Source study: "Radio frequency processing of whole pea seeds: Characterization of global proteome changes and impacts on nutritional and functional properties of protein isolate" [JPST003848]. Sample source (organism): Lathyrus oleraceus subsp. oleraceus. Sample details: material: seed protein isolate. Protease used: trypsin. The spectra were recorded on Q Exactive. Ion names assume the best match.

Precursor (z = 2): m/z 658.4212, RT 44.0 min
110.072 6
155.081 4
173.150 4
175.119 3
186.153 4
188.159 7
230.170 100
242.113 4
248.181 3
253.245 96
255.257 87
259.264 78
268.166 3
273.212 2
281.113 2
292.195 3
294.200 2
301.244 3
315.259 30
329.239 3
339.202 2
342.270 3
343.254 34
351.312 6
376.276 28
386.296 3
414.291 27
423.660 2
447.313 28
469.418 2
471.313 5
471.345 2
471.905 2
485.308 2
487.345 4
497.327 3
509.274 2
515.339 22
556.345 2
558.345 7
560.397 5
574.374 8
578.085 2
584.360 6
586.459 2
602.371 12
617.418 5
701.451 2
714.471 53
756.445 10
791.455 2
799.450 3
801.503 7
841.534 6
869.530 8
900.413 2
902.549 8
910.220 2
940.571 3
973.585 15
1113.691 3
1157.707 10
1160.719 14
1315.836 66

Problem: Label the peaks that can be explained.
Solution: whole tag = 230.170; SPG internal = 242.113; PGI internal = 268.166; a1 = 315.259; PGIA internal = 339.202; b1 = 343.254; y1 = 376.276; a2 = 386.296; b2 = 414.291; y2 = 447.313; a3 = 487.345; b3-H2O = 497.327; b3 = 515.339; y3 = 560.397; a4 = 574.374; b4-H2O = 584.360; b4 = 602.371; y4 = 617.418; y5 = 714.471; b6 = 756.445; y6 = 801.503; a7 = 841.534; b7 = 869.530; y7 = 902.549; b8 = 940.571; y8 = 973.585; precursor = 1315.836

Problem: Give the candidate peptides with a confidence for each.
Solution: (tmt)-IATSPGIAK(tmt) - confident, 99%

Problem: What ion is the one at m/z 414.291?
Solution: m/z 414.291: b2, the first 2 residues (IA), charge 1+.

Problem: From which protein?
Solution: Endoglucanase (KIW84_014684, A0A9D5GZR1, Pisum sativum), residues 352 to 360.